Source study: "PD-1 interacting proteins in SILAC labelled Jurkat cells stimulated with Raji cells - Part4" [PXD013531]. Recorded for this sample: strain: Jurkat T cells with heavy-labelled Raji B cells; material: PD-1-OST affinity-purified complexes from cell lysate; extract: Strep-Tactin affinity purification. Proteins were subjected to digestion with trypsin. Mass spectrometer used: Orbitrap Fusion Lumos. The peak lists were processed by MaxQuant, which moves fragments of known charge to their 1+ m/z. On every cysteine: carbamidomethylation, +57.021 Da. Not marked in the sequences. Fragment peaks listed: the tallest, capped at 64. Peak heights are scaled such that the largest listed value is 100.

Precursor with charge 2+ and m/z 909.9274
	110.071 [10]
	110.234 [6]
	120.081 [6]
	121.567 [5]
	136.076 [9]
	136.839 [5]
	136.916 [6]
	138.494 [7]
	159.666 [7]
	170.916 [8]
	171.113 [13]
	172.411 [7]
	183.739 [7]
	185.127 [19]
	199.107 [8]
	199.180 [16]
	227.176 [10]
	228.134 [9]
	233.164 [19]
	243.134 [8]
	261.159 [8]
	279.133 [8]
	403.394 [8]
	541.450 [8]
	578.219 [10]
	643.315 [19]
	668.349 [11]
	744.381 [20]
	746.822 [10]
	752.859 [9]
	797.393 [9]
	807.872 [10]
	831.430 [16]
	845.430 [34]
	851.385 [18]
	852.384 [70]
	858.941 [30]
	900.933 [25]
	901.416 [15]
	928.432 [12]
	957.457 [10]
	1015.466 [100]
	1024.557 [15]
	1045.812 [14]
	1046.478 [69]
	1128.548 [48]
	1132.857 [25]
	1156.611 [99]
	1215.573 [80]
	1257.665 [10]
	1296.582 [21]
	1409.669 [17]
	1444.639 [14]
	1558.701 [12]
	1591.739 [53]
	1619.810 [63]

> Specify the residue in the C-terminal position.
Arginine, R.

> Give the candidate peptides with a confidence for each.
IFNDNSLSMEAFQHR[Label:13C(6)15N(4)], probability 0.99

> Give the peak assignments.
185.13: y1
668.35: y5
797.39: y6
928.43: y7
1015.47: y8
1128.55: y9
1215.57: y10
1444.64: y12
1558.70: y13
261.16: b2
233.16: a2
901.42: p-NH3++
110.07: imm. H
120.08: imm. F

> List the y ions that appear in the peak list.
y1, y5, y6, y7, y8, y9, y10, y12 and y13.

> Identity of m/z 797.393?
You are looking at y6 at m/z 797.393, which corresponds to the last 6 residues (EAFQHR), charge 1+.